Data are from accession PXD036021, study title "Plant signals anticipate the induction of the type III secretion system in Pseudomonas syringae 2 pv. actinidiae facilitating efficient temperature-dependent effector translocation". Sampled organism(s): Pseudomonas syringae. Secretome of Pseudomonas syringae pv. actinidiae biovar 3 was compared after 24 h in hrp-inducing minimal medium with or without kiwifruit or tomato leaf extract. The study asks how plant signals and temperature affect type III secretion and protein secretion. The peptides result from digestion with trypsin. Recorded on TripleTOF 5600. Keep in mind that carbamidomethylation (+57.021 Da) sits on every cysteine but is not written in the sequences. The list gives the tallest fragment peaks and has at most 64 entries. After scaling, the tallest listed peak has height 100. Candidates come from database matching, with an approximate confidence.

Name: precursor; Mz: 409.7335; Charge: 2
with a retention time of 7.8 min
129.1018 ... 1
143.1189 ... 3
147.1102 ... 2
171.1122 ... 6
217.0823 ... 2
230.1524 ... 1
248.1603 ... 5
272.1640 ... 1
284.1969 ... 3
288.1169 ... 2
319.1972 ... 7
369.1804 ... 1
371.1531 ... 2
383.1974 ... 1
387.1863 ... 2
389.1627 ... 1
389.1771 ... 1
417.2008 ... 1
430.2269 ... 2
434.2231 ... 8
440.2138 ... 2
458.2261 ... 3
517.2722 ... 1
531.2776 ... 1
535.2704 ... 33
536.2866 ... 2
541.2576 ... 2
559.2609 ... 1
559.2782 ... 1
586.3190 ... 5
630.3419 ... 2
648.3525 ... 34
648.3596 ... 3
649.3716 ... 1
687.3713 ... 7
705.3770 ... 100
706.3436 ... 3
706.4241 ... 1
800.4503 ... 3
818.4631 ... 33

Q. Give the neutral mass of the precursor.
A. 817.452 Da, calculated as (m/z − 1.00728) × 2.

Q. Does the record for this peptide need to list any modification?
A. The answer is no.

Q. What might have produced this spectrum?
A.
1) LGLTDATK	99%

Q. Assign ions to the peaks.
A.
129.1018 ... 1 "y1-H2O+"
143.1189 ... 3 "a2+"
147.1102 ... 2 "y1+"
171.1122 ... 6 "b2+"
217.0823 ... 2 "int(TD)"
230.1524 ... 1 "y2-H2O+"
248.1603 ... 5 "y2+"
272.1640 ... 1 "?"
284.1969 ... 3 "b3+"
288.1169 ... 2 "int(TDA)"
319.1972 ... 7 "y3+"
369.1804 ... 1 "?"
371.1531 ... 2 "?"
383.1974 ... 1 "?"
387.1863 ... 2 "int(GLTD)"
389.1627 ... 1 "?"
389.1771 ... 1 "?"
417.2008 ... 1 "y4-NH3+"
430.2269 ... 2 "?"
434.2231 ... 8 "y4+"
440.2138 ... 2 "?"
458.2261 ... 3 "?"
517.2722 ... 1 "?"
531.2776 ... 1 "?"
535.2704 ... 33 "y5+"
536.2866 ... 2 "?"
541.2576 ... 2 "?"
559.2609 ... 1 "?"
559.2782 ... 1 "?"
586.3190 ... 5 "?"
630.3419 ... 2 "y6-H2O+"
648.3525 ... 34 "?"
648.3596 ... 3 "y6+"
649.3716 ... 1 "?"
687.3713 ... 7 "y7-H2O+"
705.3770 ... 100 "y7+"
706.3436 ... 3 "?"
706.4241 ... 1 "?"
800.4503 ... 3 "?"
818.4631 ... 33 "prec+"

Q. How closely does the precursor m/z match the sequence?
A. We calculate m/z 409.7345, so the error is -2.5 ppm.